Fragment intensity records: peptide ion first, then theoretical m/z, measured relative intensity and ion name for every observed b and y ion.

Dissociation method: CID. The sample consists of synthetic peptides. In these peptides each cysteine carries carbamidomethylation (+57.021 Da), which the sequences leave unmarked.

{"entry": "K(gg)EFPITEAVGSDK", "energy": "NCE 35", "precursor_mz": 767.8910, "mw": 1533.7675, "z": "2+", "data": [[262.140,1,"y2+"],[349.172,2,"y3+"],[372.188,18,"b2+"],[406.193,13,"y4+"],[415.724,1,"b6++"],[480.245,1,"b7++"],[505.262,9,"y5+"],[508.767,2,"y10++"],[519.256,56,"b3+"],[565.298,1,"b9++"],[576.299,12,"y6+"],[582.301,4,"y11++"],[593.809,2,"b10++"],[616.309,2,"b4+"],[637.325,6,"b11++"],[646.822,2,"y12++"],[694.838,4,"b12++"],[705.341,7,"y7+"],[729.393,12,"b5+"],[806.389,16,"y8+"],[830.441,3,"b6+"],[919.473,5,"y9+"],[959.483,6,"b7+"],[1016.526,100,"y10+"],[1030.520,6,"b8+"],[1129.589,12,"b9+"],[1163.594,74,"y11+"],[1186.610,2,"b10+"],[1273.642,3,"b11+"],[1292.637,4,"y12+"],[1388.669,3,"b12+"]]}

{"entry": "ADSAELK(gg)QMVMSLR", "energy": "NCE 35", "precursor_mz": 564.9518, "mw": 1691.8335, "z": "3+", "data": [[175.119,2,"y1+"],[187.071,4,"b2+"],[253.641,3,"y4++"],[274.103,2,"b3+"],[288.203,7,"y2+"],[303.176,7,"y5++"],[345.140,3,"b4+"],[368.696,8,"y6++"],[375.235,25,"y3+"],[415.206,3,"b7++"],[432.725,14,"y7++"],[474.183,11,"b5+"],[479.235,11,"b8++"],[506.276,100,"y4+"],[544.756,31,"b9++"],[553.794,42,"y8++"],[587.267,22,"b6+"],[594.290,31,"b10++"],[605.344,46,"y5+"],[610.336,24,"y9++"],[659.810,9,"b11++"],[674.857,23,"y10++"],[703.326,5,"b12++"],[710.376,15,"y11++"],[736.384,26,"y6+"],[753.892,64,"y12++"],[759.868,2,"b13++"],[811.405,7,"y13++"],[829.405,12,"b7+"],[864.443,6,"y7+"],[957.464,5,"b8+"],[1088.504,3,"b9+"]]}

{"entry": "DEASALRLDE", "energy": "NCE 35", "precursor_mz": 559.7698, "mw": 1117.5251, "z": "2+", "data": [[245.077,80,"b2+"],[263.087,27,"y2+"],[316.114,45,"b3+"],[323.182,1,"y5++"],[358.701,15,"y6++"],[372.188,2,"b7++"],[376.171,29,"y3+"],[402.217,2,"y7++"],[403.146,26,"b4+"],[428.730,12,"b8++"],[437.735,24,"y8++"],[474.183,23,"b5+"],[486.243,46,"b9++"],[502.256,8,"y9++"],[532.273,94,"y4+"],[587.267,36,"b6+"],[645.357,100,"y5+"],[716.394,66,"y6+"],[743.368,58,"b7+"],[803.426,97,"y7+"],[856.452,64,"b8+"],[874.463,94,"y8+"],[971.479,58,"b9+"]]}

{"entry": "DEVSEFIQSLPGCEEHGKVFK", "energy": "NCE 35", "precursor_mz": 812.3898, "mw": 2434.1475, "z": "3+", "data": [[245.077,5,"b2+"],[344.145,5,"b3+"],[431.177,2,"b4+"],[560.220,2,"b5+"],[578.366,2,"y5+"],[595.785,2,"y10++"],[644.311,44,"y11++"],[700.853,14,"y12++"],[707.288,6,"b6+"],[715.425,2,"y6+"],[744.369,25,"y13++"],[820.372,2,"b7+"],[844.468,1,"y7+"],[864.941,36,"y15++"],[929.402,4,"b16++"],[938.475,49,"y16++"],[948.431,3,"b8+"],[957.912,1,"b17++"],[973.510,1,"y8+"],[1002.996,24,"y17++"],[1035.463,4,"b9+"],[1046.512,100,"y18++"],[1071.494,1,"b19++"],[1096.046,33,"y19++"],[1148.547,2,"b10+"],[1287.615,2,"y11+"]]}